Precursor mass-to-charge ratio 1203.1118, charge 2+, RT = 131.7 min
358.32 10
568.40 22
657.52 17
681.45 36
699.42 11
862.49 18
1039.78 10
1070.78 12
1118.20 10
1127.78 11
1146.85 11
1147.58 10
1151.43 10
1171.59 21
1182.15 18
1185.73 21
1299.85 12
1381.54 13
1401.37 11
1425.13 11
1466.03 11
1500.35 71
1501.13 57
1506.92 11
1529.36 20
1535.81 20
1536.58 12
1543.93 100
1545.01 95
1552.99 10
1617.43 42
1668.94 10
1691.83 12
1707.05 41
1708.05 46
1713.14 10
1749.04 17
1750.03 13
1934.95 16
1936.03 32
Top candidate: (cam)-VAAADTIYPFTQAENVWLPNK
Assignment confidence: very low
Peak labels:
* 358.32 = y3
* 657.52 = y5
* 1070.78 = y9
* 1299.85 = y11
* 1543.93 = y13
* 1707.05 = y14
* 699.42 = b7
* 862.49 = b8
* 1535.81 = b14
* 1749.04 = b16
* 1934.95 = b17
* 568.40 = b6-H2O
* 681.45 = b7-H2O
* 1545.01 = y13 M+1
* 1708.05 = y14 M+1
* 1750.03 = b16 M+1

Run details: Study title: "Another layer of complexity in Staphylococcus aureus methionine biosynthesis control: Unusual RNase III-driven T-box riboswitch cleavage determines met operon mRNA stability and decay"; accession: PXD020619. The sample analysed here came from Staphylococcus aureus subsp. aureus str. Newman. Recorded for this sample: strain: Newman; material: cells; medium: chemically defined medium without methionine; treatment: methionine addition after methionine deprivation; dose: 10 mM methionine; time: 60 min after methionine addition; method: Orbitrap Elite, label-free. Proteolysis was carried out with trypsin. Dissociation method: CID. Fragment tolerance: 0.5 m/z.